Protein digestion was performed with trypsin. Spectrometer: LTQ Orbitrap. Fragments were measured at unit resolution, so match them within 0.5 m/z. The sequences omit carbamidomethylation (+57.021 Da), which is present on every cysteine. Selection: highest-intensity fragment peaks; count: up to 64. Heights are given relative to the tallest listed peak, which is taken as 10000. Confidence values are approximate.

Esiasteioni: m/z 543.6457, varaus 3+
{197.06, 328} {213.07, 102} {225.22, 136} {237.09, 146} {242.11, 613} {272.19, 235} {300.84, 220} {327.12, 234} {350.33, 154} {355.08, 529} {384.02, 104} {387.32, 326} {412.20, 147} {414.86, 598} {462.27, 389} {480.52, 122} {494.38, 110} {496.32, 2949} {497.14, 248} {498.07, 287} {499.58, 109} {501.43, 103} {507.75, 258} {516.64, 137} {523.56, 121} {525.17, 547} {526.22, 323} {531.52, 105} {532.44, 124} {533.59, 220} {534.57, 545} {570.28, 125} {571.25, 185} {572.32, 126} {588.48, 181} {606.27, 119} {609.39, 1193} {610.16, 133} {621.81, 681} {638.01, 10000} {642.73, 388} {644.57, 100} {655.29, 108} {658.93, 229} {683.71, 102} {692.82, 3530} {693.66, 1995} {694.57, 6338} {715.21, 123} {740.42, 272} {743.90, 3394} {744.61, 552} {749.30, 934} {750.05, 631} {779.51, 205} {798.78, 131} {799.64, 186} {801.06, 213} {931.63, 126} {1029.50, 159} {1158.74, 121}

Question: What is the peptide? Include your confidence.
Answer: AAVIGLLYEVGRPDR
Certainty: 0.99

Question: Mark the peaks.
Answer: 242.11 b3, 327.12 a4, 355.08 b4, 414.86 y7 2+, 496.32 y8 2+ or y13 3+, 609.39 y10 2+, 621.81 b12 2+, 638.01 y11 2+, 694.57 y12 2+, 743.90 y13 2+, 779.51 y14 2+

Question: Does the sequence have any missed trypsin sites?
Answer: There are none.

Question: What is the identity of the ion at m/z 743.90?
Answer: mz=743.90; ion=y13 2+; description=the last 13 residues (VIGLLYEVGRPDR), charge 2+